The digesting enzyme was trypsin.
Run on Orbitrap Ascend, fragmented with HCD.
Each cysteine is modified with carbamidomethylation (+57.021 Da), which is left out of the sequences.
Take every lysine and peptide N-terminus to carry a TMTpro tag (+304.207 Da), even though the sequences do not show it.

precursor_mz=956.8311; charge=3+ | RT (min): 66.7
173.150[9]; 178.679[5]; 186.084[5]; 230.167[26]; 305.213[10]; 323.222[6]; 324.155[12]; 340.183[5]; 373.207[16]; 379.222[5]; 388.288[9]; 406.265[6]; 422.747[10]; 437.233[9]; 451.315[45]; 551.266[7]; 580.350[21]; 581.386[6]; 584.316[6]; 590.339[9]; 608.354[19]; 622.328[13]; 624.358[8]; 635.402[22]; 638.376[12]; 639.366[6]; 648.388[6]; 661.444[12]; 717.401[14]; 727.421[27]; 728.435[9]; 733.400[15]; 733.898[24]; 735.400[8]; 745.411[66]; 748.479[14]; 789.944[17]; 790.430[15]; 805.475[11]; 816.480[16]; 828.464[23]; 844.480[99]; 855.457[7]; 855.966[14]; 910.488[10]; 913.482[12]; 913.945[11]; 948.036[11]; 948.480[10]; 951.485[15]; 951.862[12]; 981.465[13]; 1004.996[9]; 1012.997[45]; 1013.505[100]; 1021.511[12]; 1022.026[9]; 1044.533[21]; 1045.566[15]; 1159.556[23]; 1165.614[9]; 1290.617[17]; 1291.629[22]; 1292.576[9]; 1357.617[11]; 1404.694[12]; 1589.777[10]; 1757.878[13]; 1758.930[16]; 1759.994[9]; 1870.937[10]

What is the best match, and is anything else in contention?
TTTHVPPELGQIMDSETFEK (99%)

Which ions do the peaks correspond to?
cleaved tag	305.213
PPE internal	324.155
PEL internal	340.183
b4++	373.207
b1	406.265
b5++	422.747
PPEL internal	437.233
y1	451.315
y2	580.350
b8++	584.316
b3-H2O	590.339
b3	608.354
y3	727.421
b11++	733.400
b11++ iso1	733.898
b4	745.411
b12++	789.944
a5	816.480
y4	828.464
b5	844.480
b13++	855.457
b13++ iso1	855.966
y15++	1012.997
y15++ iso1	1013.505
y6	1044.533
y7	1159.556
y8	1290.617
y8 iso1	1291.629

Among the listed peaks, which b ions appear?
b1, b3, b4, b5, b8, b11, b12 and b13.

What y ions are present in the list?
y1, y2, y3, y4, y6, y7, y8 and y15.